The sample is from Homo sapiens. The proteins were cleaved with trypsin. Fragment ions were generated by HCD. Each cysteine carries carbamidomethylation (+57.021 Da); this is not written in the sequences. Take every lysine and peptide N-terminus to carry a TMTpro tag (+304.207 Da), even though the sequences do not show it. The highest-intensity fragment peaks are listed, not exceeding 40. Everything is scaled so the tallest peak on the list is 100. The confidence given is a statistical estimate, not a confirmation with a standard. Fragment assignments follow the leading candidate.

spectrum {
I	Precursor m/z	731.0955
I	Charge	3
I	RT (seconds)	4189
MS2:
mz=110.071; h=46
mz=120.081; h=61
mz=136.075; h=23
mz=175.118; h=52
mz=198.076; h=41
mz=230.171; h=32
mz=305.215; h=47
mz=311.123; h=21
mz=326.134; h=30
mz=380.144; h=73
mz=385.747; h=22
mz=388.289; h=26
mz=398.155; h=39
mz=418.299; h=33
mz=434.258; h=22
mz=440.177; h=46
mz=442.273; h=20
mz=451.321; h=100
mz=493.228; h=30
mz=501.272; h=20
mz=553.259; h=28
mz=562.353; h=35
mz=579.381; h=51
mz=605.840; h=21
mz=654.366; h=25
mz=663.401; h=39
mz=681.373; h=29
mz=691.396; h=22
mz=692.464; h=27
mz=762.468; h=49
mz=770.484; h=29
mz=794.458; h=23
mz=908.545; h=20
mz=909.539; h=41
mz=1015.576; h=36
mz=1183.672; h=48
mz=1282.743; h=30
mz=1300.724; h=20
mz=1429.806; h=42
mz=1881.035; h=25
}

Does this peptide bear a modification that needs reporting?
No, none.

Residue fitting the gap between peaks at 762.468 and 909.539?
That is a gap of 147.071, so it matches phenylalanine (F) (residue mass 147.068).

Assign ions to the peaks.
770.48: y4
385.75: y4^2
1183.67: y8
1282.74: y9 +V
1429.81: y10 +F
418.30: b1 +L
562.35: b3 +GS
663.40: b4 +T
762.47: b5 +V
909.54: b6 +F
120.08: immonium F
136.08: immonium Y
305.22: cleaved tag

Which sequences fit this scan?
LGSTVFVANLDYKVG
How sure: 0.99

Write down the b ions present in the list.
b1, b3, b4, b5 and b6.